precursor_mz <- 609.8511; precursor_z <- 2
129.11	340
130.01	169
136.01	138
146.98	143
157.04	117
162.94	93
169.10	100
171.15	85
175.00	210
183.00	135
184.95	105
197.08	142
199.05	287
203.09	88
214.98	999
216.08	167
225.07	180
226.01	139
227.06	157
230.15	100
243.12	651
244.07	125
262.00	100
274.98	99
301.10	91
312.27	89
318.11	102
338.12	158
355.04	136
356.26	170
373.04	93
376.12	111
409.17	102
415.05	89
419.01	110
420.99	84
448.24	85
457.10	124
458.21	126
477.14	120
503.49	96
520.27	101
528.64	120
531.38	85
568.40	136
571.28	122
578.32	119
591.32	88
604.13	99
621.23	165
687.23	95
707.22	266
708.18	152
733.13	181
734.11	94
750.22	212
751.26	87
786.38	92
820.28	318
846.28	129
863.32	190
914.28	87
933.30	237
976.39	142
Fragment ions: 146.98 is y1, 318.11 is y2, 419.01 is y3, 520.27 is y4, 621.23 is y5, 750.22 is y6, 863.32 is y7, 976.39 is y8, 243.12 is b2, 356.26 is b3, 129.11 is y1-H2O, 301.10 is y2-NH3, 225.07 is b2-H2O, 338.12 is b3-H2O, 214.98 is a2, 751.26 is y6 isotope
Interpretation: EIILETTTK[+43.0058]K 90%
Modified residues: carbamylation on K9
Chemical formula: C53H95N13O19
Calculated monoisotopic mass: 1217.6867 Da
Mass error: +0.8 ppm
Bonds covered: 8 of 9
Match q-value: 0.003
Residues the ladder does not order: E1-I2

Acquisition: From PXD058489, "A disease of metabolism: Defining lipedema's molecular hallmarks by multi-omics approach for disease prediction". The material is from Homo sapiens. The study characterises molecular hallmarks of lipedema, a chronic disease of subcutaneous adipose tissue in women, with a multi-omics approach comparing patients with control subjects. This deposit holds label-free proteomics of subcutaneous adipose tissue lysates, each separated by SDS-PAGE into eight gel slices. Experimental condition: run type: fraction series; material: subcutaneous adipose tissue; fraction: gel slice 1. Digestion protease: trypsin. The mass spectrometer was Orbitrap Fusion Lumos. Fragment tolerance: 0.5 m/z.